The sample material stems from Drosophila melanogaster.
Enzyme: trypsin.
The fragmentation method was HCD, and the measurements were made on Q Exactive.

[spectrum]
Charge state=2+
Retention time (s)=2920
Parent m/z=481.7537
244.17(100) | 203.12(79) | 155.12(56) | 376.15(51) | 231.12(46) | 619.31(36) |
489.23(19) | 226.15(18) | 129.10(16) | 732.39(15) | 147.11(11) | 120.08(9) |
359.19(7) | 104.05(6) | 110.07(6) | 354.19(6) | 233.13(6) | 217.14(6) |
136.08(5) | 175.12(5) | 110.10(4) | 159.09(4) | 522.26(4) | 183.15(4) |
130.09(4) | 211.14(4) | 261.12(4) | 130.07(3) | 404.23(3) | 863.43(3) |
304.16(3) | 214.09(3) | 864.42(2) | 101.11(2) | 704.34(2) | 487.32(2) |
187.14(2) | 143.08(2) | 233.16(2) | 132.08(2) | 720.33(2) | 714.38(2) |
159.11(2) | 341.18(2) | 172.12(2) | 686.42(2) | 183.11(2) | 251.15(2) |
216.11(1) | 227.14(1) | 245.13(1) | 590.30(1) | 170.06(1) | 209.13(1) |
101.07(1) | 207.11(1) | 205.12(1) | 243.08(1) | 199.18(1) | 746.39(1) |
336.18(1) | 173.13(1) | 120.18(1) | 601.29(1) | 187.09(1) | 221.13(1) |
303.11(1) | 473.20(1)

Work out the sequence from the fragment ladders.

The neutral mass is 961.493 Da for the 2+ precursor at m/z 481.7537.

Start at 19.018 (water plus a proton) and follow the y series from the C-terminus:
y1 147.11: +128.09 = K
y2 244.17: +97.06 = P
y3 359.19: +115.02 = D
y4 522.26: +163.07 = Y
y5 619.31: +97.05 = P
y6 732.39: +113.08 = L/I
y7 863.43: +131.04 = M
From the end of the y ladder to the whole peptide (MH+): 99.07 = V

For the matched peptide, VMLPYDPK, the calculated mass is 961.494 Da. These steps cannot tell L from I.

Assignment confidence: very strong, 99%
Peak assignments: 101.11 imm(K), 104.05 imm(M), 129.10 y1-H2O, 130.09 y1-NH3, 136.08 imm(Y), 147.11 y1, 183.15 LP-CO internal, 203.12 a2, 211.14 LP internal, 217.14 ML-CO internal, 226.15 y2-H2O, 227.14 y2-NH3, 231.12 b2, 233.13 PY-CO internal, 244.17 y2, 245.13 ML internal, 261.12 PY internal, 341.18 y3-H2O, 359.19 y3, 376.15 PYD internal, 473.20 PYDP internal, 489.23 LPYD internal, 522.26 y4, 601.29 y5-H2O, 619.31 y5, 714.38 y6-H2O, 732.39 y6, 863.43 y7